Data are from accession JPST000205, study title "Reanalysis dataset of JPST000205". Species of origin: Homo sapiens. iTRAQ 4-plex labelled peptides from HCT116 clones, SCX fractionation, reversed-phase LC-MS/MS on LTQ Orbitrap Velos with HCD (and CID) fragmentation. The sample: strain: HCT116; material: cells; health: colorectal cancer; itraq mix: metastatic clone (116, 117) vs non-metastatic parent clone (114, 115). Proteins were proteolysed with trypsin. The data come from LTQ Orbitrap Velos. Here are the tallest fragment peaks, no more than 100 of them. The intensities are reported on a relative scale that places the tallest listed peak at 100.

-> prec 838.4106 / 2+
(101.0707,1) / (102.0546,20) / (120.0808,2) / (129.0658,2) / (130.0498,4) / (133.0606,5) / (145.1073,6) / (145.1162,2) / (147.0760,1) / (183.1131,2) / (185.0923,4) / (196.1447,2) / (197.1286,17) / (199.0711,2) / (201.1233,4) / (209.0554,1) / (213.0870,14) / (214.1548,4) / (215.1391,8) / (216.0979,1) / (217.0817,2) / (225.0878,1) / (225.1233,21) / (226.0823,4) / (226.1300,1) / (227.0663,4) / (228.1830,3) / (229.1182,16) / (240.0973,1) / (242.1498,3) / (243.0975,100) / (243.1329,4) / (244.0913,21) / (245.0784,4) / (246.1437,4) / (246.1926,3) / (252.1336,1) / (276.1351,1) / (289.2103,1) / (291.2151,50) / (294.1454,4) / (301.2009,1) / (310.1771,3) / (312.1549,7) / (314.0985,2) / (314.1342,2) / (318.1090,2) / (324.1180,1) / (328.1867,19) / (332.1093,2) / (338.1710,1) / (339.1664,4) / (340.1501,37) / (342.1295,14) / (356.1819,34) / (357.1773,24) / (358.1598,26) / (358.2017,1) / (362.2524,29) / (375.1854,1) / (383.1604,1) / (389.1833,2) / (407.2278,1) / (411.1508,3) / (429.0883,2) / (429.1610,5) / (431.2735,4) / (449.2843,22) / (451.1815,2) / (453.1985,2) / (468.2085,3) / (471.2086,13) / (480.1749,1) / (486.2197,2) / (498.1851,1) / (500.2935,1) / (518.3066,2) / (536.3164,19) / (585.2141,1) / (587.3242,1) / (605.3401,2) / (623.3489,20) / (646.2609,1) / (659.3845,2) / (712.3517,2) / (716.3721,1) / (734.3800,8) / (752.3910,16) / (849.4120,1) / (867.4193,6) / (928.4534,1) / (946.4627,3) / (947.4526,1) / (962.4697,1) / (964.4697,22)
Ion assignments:
243.0975,b2
291.2151,y1
340.1501,internal ELD-18
356.1819,b3
362.2524,y2
358.1598,internal ELD
357.1773,internal LDQ
964.4697,y8
449.2843,y3
244.0913,internal DQ
225.1233,internal EL-18
102.0546,imm. E
623.3489,y5
328.1867,a3
536.3164,y4
752.3910,y6
229.1182,internal LD
213.0870,internal PD
342.1295,internal PDE
471.2086,b4
215.1391,internal EL-28
734.3800,y6-18
867.4193,y7
429.1610,internal PDES
201.1233,internal LD-28
243.1329,internal EL
185.0923,internal PD-28
214.1548,internal QL-28
227.0663,internal DE-18
431.2735,y3-18
245.0784,internal DE
946.4627,y8-18
242.1498,internal QL
605.3401,y5-18
332.1093,internal DES
518.3066,y4-18
486.2197,internal ELDQ
712.3517,b6
453.1985,b4-18
217.0817,internal ES
199.0711,internal ES-18
314.0985,internal DES-18
101.0707,imm. Q
225.0878,b2-18
947.4526,y8-17
338.1710,b3-18
324.1180,internal PDE-18
216.0979,internal DQ-28
849.4120,y7-18
Suggested sequence: (+42.01)-AELDQLPDESSSAK(+144.10)
P(correct): 99%
Mods: acetylation on the N-terminus and an iTRAQ 4-plex tag on K14 | Intensity explained: 84% | Bonds covered: 11 of 13 | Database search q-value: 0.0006 | Source protein: Protein lin-9 homolog (LIN9, Q5TKA1) | Position in protein: 2-15 | Organism: Homo sapiens | Observed mass: 1674.807 Da